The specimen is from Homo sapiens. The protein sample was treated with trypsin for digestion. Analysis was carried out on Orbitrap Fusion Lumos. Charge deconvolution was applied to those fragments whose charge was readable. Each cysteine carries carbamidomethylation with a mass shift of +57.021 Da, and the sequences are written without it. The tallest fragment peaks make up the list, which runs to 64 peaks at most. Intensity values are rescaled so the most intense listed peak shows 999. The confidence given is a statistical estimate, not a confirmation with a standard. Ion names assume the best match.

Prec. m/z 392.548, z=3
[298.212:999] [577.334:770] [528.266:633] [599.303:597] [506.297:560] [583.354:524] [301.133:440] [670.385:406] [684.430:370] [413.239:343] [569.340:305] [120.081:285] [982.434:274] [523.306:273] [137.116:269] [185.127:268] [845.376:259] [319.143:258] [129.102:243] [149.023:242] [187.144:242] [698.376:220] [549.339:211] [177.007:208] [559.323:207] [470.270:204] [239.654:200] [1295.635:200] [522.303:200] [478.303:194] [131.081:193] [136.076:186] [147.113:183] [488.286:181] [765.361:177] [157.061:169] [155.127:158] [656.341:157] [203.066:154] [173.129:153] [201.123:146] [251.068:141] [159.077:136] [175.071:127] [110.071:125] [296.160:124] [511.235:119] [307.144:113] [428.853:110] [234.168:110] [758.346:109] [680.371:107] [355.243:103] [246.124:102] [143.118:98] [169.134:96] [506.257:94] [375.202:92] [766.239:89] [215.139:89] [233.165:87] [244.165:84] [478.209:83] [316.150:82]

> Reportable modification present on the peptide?
Yes, as follows: a heavy SILAC label on R2 and a heavy SILAC label on R10.

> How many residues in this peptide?
Length: 10 residues.

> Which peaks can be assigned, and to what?
298.212 = y2 | 577.334 = b5 | 528.266 = y4 | 599.303 = y5 | 506.297 = b4 | 413.239 = y3 | 185.127 = y1 | 549.339 = a5 | 559.323 = b5-H2O | 478.303 = a4 | 488.286 = b4-H2O | 296.160 = b2 | 511.235 = y4-NH3 | 375.202 = b3-H2O

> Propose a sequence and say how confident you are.
#1 ER(+10.01)PLAADDLR(+10.01), probability 0.99

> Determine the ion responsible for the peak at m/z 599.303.
You are looking at y5 at m/z 599.303, which corresponds to the last 5 residues (ADDLR), charge 1+.

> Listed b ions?
b2, b4 and b5.

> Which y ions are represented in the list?
y1, y2, y3, y4 and y5.